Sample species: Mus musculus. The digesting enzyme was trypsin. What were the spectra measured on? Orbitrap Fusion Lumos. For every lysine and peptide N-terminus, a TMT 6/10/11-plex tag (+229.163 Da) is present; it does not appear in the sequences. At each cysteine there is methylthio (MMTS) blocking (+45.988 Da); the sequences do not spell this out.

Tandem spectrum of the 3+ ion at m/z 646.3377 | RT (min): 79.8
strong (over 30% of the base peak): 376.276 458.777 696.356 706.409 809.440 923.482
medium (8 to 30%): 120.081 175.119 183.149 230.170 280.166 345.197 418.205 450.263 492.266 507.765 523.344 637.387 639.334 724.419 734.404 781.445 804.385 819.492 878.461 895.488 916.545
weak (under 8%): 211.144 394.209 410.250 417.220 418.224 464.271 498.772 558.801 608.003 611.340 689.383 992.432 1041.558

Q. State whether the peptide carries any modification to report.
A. Yes. What should be reported: phosphorylation on S9.

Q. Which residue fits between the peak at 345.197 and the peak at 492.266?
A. The separation is 147.069, consistent with phenylalanine (F) at residue mass 147.068.

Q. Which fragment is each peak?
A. y1 +K (376.28), y2 +F (523.34), y3 +N (637.39), y4 +S(ph) (804.39), y6++ +PI (507.77), b1 +D (345.20), b2 +F (492.27), b3 +F (639.33), b4 +G (696.36), b5 +I (809.44), b6 +N (923.48), y4-H3PO4 (706.41), y5-H3PO4 (819.49), y5-H3PO4++ (410.25), y6-H3PO4 (916.55), y6-H3PO4++ (458.78), a2 (464.27), a3 (611.34), a5 (781.45), a6 (895.49), internal-PI-CO (183.15), internal-PI (211.14), imm F (120.08), intact tag (230.17)

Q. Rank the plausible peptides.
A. DFFGINPIS(ph)NFK 99%

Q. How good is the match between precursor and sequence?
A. m/z calculated: 646.3373. Resulting error: +0.6 ppm.

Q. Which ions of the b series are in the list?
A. b1, b2, b3, b4, b5 and b6.